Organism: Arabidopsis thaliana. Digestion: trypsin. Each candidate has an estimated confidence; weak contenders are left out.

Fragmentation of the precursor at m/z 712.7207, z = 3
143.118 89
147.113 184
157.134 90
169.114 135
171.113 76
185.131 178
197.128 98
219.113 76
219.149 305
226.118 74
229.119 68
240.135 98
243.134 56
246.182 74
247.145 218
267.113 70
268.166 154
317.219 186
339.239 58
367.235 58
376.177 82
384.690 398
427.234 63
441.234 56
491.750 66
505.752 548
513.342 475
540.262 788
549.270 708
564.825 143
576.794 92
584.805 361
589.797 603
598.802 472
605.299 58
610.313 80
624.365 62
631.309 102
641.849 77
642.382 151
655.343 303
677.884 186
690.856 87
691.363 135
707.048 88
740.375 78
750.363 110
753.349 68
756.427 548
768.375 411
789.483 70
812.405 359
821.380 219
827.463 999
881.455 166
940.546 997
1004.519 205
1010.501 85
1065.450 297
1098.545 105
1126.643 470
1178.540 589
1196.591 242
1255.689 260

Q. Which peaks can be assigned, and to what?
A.
  147.113 y1
  246.182 y2
  317.219 y3
  513.342 y5
  642.382 y6
  756.427 y7
  827.463 y8
  940.546 y9
  1126.643 y11
  1255.689 y12
  1004.519 y18^2
  631.309 b5
  768.375 b6
  384.690 b6^2
  881.455 b7
  441.234 b7^2
  1010.501 b8
  505.752 b8^2
  549.270 b9^2
  1196.591 b10
  598.802 b10^2
  655.343 b11^2
  690.856 b12^2
  812.405 b14^2
  624.365 y6-H2O
  240.135 b2-H2O
  750.363 b6-H2O
  376.177 b6-NH3^2
  540.262 b9-H2O^2
  589.797 b10-H2O^2
  740.375 a6
  707.048 prec-NH3^3
  143.118 int(VA-CO)
  157.134 int(LA-CO)
  171.113 int(VA)
  185.131 int(LA)
  197.128 int(PV)
  243.134 int(LE)
  268.166 int(PVA)
  367.235 int(PVAV)
  691.363 b12^2 isotope

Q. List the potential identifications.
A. KEMLEHLESVLANEPVAVK
Probability: 99%